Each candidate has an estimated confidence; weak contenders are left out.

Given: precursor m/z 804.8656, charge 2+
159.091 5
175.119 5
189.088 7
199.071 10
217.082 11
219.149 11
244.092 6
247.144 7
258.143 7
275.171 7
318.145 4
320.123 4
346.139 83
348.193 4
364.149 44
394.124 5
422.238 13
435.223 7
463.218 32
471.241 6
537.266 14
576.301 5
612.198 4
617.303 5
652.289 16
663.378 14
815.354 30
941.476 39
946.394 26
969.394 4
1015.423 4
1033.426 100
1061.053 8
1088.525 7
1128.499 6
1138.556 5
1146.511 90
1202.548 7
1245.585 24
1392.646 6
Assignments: [(189.088, "a2"), (199.071, "b2-18"), (217.082, "b2"), (219.149, "internal FV-28"), (247.144, "internal FV"), (258.143, "y2-17"), (275.171, "y2"), (346.139, "b3-18"), (348.193, "internal TFV"), (364.149, "b3"), (394.124, "internal YDD"), (422.238, "y3"), (435.223, "a4"), (463.218, "b4"), (537.266, "y4"), (576.301, "b5"), (652.289, "y5"), (815.354, "y6"), (946.394, "y7"), (1015.423, "y8-18"), (1033.426, "y8"), (1128.499, "y9-18"), (1146.511, "y9"), (1245.585, "y10"), (1392.646, "y11")]
Shortlist:
1. DTFVLSMYDDFQK - near certain, 99%
Modified residues: none | Mass error: -0.7 ppm | Matched intensity: 82% | Precursor neutral mass: 1607.717 Da

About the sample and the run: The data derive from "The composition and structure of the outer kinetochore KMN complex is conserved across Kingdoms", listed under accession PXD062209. The sample originates from Arabidopsis thaliana. Conditions of this sample: material: cell suspension culture; extract: GSrhino affinity purification, on-bead digest. Proteins were proteolysed with trypsin. The instrument was Q Exactive.